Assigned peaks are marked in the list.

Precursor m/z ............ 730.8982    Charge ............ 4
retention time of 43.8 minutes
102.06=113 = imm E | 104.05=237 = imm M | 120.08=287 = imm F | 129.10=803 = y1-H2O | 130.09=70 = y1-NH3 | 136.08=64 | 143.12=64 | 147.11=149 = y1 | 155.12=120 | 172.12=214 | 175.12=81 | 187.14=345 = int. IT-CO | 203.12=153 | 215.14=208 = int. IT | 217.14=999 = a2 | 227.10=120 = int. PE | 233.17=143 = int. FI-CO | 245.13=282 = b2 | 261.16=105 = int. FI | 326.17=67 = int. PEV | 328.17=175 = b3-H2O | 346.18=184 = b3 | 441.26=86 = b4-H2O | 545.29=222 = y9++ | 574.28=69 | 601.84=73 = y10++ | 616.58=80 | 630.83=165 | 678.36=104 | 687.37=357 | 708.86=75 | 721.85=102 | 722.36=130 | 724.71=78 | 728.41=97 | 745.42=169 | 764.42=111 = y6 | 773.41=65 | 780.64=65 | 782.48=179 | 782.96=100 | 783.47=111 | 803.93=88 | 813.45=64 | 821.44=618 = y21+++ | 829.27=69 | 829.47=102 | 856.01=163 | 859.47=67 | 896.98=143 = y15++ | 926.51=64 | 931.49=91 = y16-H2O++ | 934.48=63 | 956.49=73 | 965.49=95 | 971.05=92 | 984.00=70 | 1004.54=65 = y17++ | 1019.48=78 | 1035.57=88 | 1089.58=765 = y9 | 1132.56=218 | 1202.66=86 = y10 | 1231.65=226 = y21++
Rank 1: MITIPEVEKSSDFIKIPIDHFFSVK
How sure: probable, 90%
Alternative assignments: none
Modifications: none; Formula: C137H214N30O38S; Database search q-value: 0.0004; Observed mass: 2919.564 Da; Order not fixed by the main ion series: M1-I2, P5-E8, K9-S10, S11-K15, P17-D19, H20-V24

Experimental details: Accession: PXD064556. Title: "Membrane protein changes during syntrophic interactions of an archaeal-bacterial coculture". Organisms in this study: Nitratidesulfovibrio vulgaris str. Hildenborough and Methanococcus maripaludis S2. The sample: treatment: monoculture; material: whole cells; medium: CCMA medium, anaerobic, 37 °C; time: stationary phase. Digest: trypsin. Run on Orbitrap Exploris 480, fragmented with HCD.